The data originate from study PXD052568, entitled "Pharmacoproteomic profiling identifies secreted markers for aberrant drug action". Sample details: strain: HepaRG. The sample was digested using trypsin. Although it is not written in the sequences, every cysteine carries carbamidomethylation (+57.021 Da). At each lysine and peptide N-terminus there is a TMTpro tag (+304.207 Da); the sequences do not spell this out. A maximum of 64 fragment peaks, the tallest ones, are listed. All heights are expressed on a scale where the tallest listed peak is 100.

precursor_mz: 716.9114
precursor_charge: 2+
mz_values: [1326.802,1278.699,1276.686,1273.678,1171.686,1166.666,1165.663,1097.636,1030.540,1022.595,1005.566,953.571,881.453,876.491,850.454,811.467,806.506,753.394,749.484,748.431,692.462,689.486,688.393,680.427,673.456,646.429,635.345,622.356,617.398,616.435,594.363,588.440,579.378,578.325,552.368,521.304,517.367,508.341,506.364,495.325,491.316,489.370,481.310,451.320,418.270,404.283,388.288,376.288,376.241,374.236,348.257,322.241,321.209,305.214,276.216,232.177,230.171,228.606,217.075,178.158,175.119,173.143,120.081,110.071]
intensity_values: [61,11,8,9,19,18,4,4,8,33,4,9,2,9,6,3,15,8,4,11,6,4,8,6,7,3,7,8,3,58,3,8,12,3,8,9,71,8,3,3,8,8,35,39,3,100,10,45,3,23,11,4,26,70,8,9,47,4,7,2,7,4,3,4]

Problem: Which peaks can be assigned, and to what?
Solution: y1 +K (451.32) | y2 +T (552.37) | y3 +Q (680.43) | y4 +M (811.47) | b1 +V (404.28) | b2 +S (491.32) | b3 +M (622.36) | b4 +M (753.39) | b5 +Q (881.45) | a1 (376.29) | a3 (594.36) | intact tag (305.21)

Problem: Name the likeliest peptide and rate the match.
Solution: VSMMQTK, probability 0.99

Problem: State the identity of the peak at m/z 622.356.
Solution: You are looking at b3 at m/z 622.356, which corresponds to the first 3 residues (VSM), charge 1+.

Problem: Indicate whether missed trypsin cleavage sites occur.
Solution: The peptide contains none.

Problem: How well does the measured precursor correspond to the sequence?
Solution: Theory gives m/z 716.9110; the error is then +0.5 ppm.

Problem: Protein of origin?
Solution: Heparin cofactor 2 (SERPIND1, P05546), residues 323 to 329.